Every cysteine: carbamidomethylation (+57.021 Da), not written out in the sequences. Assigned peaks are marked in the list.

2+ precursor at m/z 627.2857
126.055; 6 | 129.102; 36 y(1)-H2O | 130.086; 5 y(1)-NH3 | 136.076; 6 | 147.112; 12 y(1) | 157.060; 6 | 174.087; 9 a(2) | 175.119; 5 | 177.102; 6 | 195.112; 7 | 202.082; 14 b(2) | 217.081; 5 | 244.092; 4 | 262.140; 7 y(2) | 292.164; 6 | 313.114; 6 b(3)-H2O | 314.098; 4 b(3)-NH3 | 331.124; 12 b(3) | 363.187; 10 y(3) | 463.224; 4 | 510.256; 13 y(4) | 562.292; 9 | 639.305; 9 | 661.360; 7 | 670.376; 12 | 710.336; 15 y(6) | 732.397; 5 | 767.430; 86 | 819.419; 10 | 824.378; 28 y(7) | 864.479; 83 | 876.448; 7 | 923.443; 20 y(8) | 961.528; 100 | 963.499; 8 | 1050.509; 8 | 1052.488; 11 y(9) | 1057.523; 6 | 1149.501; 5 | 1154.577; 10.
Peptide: NSEVNAEFTDK
Certainty: almost certain
Modifications: none
Molecular formula: C52H80N14O22
Error: -0.2 ppm
Explained intensity: 33%
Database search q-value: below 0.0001
Neutral mass: 1252.557 Da
Apparently also in the isolation window: KYPPPPISPEK (2+), giving b(2) 292.164, y(6) 670.376, y(7) 767.430, y(8) 864.479, y(9) 961.528

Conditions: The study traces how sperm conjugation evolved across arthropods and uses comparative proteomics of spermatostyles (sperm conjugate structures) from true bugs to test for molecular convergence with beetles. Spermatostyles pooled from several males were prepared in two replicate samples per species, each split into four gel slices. Experimental condition: organism: Cuerna striata; material: spermatostyles (pooled from several males); extract: SDS-PAGE gel slice, in-gel tryptic digest; fraction: gel slice 2. The proteins were cleaved with trypsin. MS instrument: Orbitrap Fusion Lumos.